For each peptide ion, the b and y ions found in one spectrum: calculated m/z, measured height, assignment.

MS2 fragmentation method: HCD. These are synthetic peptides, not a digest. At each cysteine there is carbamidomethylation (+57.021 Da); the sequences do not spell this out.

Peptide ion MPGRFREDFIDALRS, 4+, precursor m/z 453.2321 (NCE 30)
Mz=495.235, rel_int=100, ann=b8²⁺
Mz=560.294, rel_int=66, ann=y14³⁺
Mz=561.299, rel_int=62, ann=y5
Mz=568.769, rel_int=50, ann=b9²⁺
Mz=446.272, rel_int=31, ann=y4
Mz=375.235, rel_int=18, ann=y3
Mz=682.824, rel_int=14, ann=b11²⁺
Mz=330.492, rel_int=7, ann=b8³⁺
Mz=106.050, rel_int=6, ann=y1
Mz=262.151, rel_int=6, ann=y2
Mz=611.315, rel_int=6, ann=y10²⁺
Mz=625.311, rel_int=5, ann=b10²⁺
Mz=821.452, rel_int=4, ann=y7
Mz=407.879, rel_int=4, ann=y10³⁺
Mz=527.943, rel_int=2, ann=y13³⁺
Mz=223.640, rel_int=1, ann=y4²⁺

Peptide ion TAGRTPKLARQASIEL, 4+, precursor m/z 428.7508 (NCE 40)
Mz=132.102, rel_int=100, ann=y1
Mz=669.884, rel_int=55, ann=b13²⁺
Mz=626.368, rel_int=30, ann=b12²⁺
Mz=526.820, rel_int=23, ann=b10²⁺
Mz=173.092, rel_int=20, ann=b2
Mz=386.215, rel_int=17, ann=b4
Mz=590.849, rel_int=14, ann=b11²⁺
Mz=487.262, rel_int=12, ann=b5
Mz=413.251, rel_int=7, ann=b8²⁺
Mz=446.925, rel_int=7, ann=b13³⁺
Mz=726.426, rel_int=4, ann=b14²⁺
Mz=417.914, rel_int=4, ann=b12³⁺
Mz=244.135, rel_int=3, ann=b5²⁺
Mz=448.769, rel_int=2, ann=b9²⁺
Mz=394.235, rel_int=2, ann=b11³⁺
Mz=230.114, rel_int=2, ann=b3
Mz=409.247, rel_int=2, ann=y11³⁺
Mz=351.549, rel_int=2, ann=b10³⁺

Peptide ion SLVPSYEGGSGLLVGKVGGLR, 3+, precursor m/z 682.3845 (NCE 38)
Mz=201.123, rel_int=100, ann=b2
Mz=686.431, rel_int=62, ann=y7
Mz=175.119, rel_int=50, ann=y1
Mz=785.499, rel_int=44, ann=y8
Mz=402.246, rel_int=38, ann=y4
Mz=898.583, rel_int=29, ann=y9
Mz=1269.764, rel_int=28, ann=y14
Mz=501.314, rel_int=23, ann=y5
Mz=635.385, rel_int=16, ann=y14²⁺
Mz=873.481, rel_int=14, ann=y18²⁺
Mz=1068.689, rel_int=13, ann=y11
Mz=781.438, rel_int=12, ann=y16²⁺
Mz=1398.806, rel_int=11, ann=y15
Mz=824.954, rel_int=11, ann=y17²⁺
Mz=699.907, rel_int=10, ann=y15²⁺
Mz=1155.721, rel_int=9, ann=y12
Mz=300.192, rel_int=9, ann=b3
Mz=1212.742, rel_int=8, ann=y13
Mz=449.795, rel_int=7, ann=y9²⁺
Mz=629.409, rel_int=6, ann=y6
Mz=1011.667, rel_int=5, ann=y10
Mz=1648.902, rel_int=4, ann=y17
Mz=343.719, rel_int=3, ann=y7²⁺

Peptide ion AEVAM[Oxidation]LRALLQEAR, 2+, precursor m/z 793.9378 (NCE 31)
Mz=246.156, rel_int=100, ann=y2
Mz=693.898, rel_int=52, ann=y12²⁺
Mz=175.119, rel_int=52, ann=y1
Mz=800.462, rel_int=26, ann=y7
Mz=201.087, rel_int=26, ann=b2
Mz=1341.719, rel_int=19, ann=b12
Mz=300.155, rel_int=16, ann=b3
Mz=971.534, rel_int=14, ann=b9
Mz=1412.757, rel_int=13, ann=b13
Mz=1084.618, rel_int=13, ann=b10
Mz=616.341, rel_int=11, ann=y5
Mz=535.327, rel_int=9, ann=y9²⁺
Mz=606.842, rel_int=7, ann=b11²⁺
Mz=631.312, rel_int=6, ann=b6

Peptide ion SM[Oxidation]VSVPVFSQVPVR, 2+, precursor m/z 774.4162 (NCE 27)
Mz=1028.589, rel_int=100, ann=y9
Mz=235.075, rel_int=19, ann=b2
Mz=334.143, rel_int=15, ann=b3
Mz=1214.689, rel_int=10, ann=y11
Mz=421.175, rel_int=7, ann=b4
Mz=371.240, rel_int=6, ann=y3
Mz=1313.758, rel_int=6, ann=y12
Mz=1127.657, rel_int=6, ann=y10
Mz=832.468, rel_int=4, ann=y7
Mz=520.244, rel_int=3, ann=b5
Mz=685.399, rel_int=3, ann=y6
Mz=514.798, rel_int=3, ann=y9²⁺
Mz=931.536, rel_int=1, ann=y8
Mz=470.309, rel_int=1, ann=y4
Mz=598.367, rel_int=1, ann=y5
Mz=175.119, rel_int=1, ann=y1
Mz=564.332, rel_int=1, ann=y10²⁺
Mz=1177.592, rel_int=1, ann=b11
Mz=716.365, rel_int=1, ann=b7
Mz=863.433, rel_int=1, ann=b8